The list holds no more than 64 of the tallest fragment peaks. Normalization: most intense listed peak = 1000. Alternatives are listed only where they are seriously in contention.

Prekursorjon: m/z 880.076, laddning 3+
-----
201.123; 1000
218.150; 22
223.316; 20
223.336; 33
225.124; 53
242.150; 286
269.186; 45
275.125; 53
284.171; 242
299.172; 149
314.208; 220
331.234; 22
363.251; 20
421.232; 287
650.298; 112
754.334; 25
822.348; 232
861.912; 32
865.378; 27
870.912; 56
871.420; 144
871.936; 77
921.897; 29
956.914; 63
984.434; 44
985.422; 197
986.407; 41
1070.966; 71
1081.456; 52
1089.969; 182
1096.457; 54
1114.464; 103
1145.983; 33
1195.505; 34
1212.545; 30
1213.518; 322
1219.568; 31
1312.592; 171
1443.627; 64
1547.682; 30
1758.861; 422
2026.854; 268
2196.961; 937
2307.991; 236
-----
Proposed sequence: SLLQGLNAC[+57.0215]THMVVEYGDNDHHK
Match confidence: secure
Mods: carbamidomethylation on C9
Molecular formula: C111H172N34O37S2
Monoisotopic mass: 2637.2064 Da
Share of listed intensity explained: 80%
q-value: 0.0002
Protein match: Imidazoleglycerol-phosphate dehydratase (hisB, A0A060HJ64)
Observed mass: 2637.206 Da
Order not shown by the fragments: S1-L2, G5-L6, A8-H11, G17-D18, N19-D20, H22-K23
Interpreted peaks: 284.171 y2; 421.232 y3; 650.298 y5; 822.348 y7; 985.422 y8; 1114.464 y9; 1213.518 y10; 1312.592 y11; 1443.627 y12; 956.914 y16^2; 2026.854 y17; 2196.961 y19; 1219.568 y21^2; 201.123 b2; 314.208 b3; 1096.457 y9-H2O; 1195.505 y10-H2O; 1089.969 y19-H2O^2; 2307.991 y20-NH3; 242.150 int LQ; 275.125 int HH; 299.172 int LQG

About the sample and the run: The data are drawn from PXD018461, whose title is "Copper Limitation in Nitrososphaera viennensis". Source species: Nitrososphaera viennensis EN76. The sample: strain: EN76; material: cells; treatment: copper limitation (TETA chelator); time: 13 days; extract: TRIzol protein extract. Protein cleavage by trypsin. Tandem mass spectra were obtained on Q Exactive Plus. Fragment peaks have been charge-reduced to 1+ wherever their charge could be determined.